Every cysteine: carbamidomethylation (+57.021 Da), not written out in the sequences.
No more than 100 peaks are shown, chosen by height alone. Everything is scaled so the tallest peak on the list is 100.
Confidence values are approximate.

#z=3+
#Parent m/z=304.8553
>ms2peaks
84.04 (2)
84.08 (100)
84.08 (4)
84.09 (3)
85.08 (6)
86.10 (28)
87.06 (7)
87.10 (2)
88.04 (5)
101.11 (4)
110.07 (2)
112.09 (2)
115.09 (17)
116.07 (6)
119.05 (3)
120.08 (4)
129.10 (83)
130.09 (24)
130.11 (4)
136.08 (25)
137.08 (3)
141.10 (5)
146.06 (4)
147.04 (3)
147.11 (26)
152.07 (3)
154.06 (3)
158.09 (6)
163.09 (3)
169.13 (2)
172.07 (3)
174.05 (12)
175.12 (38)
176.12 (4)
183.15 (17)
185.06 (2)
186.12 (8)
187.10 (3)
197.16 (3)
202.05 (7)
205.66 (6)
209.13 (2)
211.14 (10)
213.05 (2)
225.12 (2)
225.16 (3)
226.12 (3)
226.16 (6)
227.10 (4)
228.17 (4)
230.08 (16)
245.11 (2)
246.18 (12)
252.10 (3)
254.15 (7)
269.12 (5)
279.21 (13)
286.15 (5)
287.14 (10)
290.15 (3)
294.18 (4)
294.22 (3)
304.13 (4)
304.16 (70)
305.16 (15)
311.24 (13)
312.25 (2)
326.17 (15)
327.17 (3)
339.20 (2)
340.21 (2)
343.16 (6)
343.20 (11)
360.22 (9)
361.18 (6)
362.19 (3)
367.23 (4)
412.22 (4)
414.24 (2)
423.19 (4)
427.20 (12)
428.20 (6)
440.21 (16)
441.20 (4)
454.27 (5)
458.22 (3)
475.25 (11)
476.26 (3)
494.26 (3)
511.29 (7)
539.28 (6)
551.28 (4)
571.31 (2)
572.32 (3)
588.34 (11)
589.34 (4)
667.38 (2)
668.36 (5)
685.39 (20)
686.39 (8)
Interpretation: VKPLN[Deamidated]NVK (probable, 90%); VKPLNN[Deamidated]VK (unlikely, 10%)
Too few site-determining ions to place the modification firmly.
Precursor mass error: +0.1 ppm; Cleavages seen: 6 of 7; Measured neutral mass: 911.544 Da; Residues whose order the peaks leave open: V1-K2
Interpreted peaks for the leading candidate: 147.11 [y1 +K] | 246.18 [y2 +V] | 360.22 [y3 +N] | 475.25 [y4 +N[Deamidated]] | 588.34 [y5 +L] | 685.39 [y6 +P] | 343.20 [y6++] | 228.17 [b2 +VK] | 667.38 [b6] | 129.10 [y1-H2O] | 130.09 [y1-NH3] | 458.22 [y4-NH3] | 571.31 [y5-NH3] | 668.36 [y6-NH3] | 211.14 [b2-NH3] | 326.17 [internal-PLN[Deamidated]] | 343.16 [internal-LN[Deamidated]N] | 440.21 [internal-PLN[Deamidated]N] | 454.27 [internal-KPLN[Deamidated]] | 539.28 [internal-PLN[Deamidated]NV] | 84.08 [imm(K-NH3)] | 86.10 [imm(L/I)] | 87.06 [imm(N)] | 101.11 [imm(K)] | 85.08 [imm(K-NH3) M+1] | 87.10 [imm(L/I) M+1] | 130.11 [y1-H2O M+1] | 327.17 [internal-PLN[Deamidated] M+1] | 476.26 [y4 M+1] | 589.34 [y5 M+1] | 686.39 [y6 M+1]

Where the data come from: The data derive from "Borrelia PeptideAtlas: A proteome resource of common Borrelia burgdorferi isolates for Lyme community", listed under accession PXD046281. Material from Borreliella burgdorferi was analysed.